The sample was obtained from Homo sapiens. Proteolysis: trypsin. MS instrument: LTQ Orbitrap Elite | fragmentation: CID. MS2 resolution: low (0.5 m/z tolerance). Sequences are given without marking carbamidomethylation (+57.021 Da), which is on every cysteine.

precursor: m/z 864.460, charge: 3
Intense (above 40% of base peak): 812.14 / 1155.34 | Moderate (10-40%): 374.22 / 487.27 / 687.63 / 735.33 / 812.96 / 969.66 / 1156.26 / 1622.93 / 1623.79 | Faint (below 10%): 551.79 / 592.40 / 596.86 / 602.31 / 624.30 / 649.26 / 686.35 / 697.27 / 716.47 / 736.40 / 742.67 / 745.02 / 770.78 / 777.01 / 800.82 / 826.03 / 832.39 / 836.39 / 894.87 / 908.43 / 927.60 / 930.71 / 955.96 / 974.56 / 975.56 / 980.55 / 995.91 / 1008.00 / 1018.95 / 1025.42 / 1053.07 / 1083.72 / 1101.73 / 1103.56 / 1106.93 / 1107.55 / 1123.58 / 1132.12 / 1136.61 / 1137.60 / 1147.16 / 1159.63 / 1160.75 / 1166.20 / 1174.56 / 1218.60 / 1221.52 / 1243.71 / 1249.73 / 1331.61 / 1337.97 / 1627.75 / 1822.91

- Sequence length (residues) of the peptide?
  23 amino acid residues.

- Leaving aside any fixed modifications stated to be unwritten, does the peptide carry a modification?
  None to report.

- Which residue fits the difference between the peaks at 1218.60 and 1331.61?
  It works out to 113.01, which fits leucine or isoleucine (L/I) (residue mass 113.08).

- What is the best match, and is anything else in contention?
  PGKPYILTVPGHLDEMQLDIQAR
How sure: confident, 99%

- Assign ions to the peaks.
  1155.34: y20 2+
812.14: y14 2+
969.66: b9
1622.93: y14
487.27: y4
374.22: y3
735.33: y12 2+
1623.79: y14 isotope
687.63: b13 2+
770.78: y20 3+
832.39: y22 3+
1218.60: y10
995.91: b18 2+
1053.07: b19 2+
1103.56: y9
602.31: y5
1243.71: b12-NH3
1331.61: y11
1822.91: y16
974.56: y8
1123.58: b11
745.02: b14 2+

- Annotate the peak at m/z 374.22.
  m/z 374.22 is due to y3, that is, the last 3 residues (QAR), charge 1+.

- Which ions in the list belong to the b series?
  b9, b11, b13, b14, b18 and b19.